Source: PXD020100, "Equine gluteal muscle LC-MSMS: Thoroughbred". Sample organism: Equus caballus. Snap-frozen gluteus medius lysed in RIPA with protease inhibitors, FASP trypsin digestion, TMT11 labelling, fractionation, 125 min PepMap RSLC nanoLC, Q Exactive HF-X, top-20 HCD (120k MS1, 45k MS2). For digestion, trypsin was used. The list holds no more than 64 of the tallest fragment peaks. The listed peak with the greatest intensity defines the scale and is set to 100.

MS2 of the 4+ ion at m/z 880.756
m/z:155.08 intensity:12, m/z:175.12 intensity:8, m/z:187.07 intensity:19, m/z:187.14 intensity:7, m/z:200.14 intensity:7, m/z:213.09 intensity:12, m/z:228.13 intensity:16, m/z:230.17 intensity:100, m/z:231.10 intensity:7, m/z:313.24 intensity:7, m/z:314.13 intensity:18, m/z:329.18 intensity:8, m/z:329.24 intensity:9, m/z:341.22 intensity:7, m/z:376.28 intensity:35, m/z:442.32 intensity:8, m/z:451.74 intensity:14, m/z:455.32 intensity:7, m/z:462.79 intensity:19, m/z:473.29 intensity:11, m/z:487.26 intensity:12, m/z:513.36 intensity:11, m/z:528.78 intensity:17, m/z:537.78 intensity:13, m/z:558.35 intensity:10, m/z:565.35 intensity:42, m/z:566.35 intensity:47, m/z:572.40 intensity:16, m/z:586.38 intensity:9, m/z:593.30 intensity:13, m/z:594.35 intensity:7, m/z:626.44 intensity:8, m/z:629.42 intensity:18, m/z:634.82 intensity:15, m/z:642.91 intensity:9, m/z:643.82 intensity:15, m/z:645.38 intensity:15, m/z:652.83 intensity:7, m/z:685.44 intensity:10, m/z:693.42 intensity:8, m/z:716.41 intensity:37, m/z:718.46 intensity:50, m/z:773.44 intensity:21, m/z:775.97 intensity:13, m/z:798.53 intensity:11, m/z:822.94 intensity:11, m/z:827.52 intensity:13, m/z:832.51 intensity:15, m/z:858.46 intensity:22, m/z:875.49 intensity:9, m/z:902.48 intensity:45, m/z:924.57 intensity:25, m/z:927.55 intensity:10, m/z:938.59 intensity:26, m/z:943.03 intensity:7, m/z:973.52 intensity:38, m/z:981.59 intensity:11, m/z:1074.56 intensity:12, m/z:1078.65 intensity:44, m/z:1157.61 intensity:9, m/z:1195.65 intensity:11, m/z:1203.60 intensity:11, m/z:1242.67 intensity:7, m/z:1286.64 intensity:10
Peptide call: [TMT6plex]-LTNSAGEATETLNIIVLDK[TMT6plex]PGPPTGPVK[TMT6plex]
Est. probability: 0.99
Modified residues: a TMT 6/10/11-plex tag on the N-terminus, a TMT 6/10/11-plex tag on K19 and a TMT 6/10/11-plex tag on K28
Molecular formula: C149[13C]12H270N35[15N]3O48
Calculated monoisotopic mass: 3519.0168 Da
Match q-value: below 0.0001
Source protein: Titin (TTN, A0A5F5PKC5)
Position in protein: 23112-23139
Organism: Equus caballus
Order taken from the database: L1-N3, T11-I14, I15-V16, P23-T24, P26-V27
Ion assignments: 155.08 internal PG, 187.07 internal GE, 200.14 internal LN-CO, 213.09 internal TE-H2O, 228.13 internal LN, 230.17 tag ion, 231.10 internal TE, 329.18 internal TLN, 341.22 internal LNI, 376.28 y1, 455.32 internal K[TMT6plex]P, 462.79 y7^2, 473.29 internal DK[TMT6plex], 558.35 b3, 572.40 y3, 586.38 internal LDK[TMT6plex], 629.42 y4, 645.38 b4, 685.44 internal VLDK[TMT6plex], 716.41 b5, 718.46 y10^2, 773.44 b6, 775.97 y11^2, 827.52 y6, 832.51 y12^2, 902.48 b7, 924.57 y7, 938.59 y14^2, 973.52 b8, 981.59 y8, 1074.56 b9, 1078.65 y9, 1203.60 b10, 1286.64 b11-H2O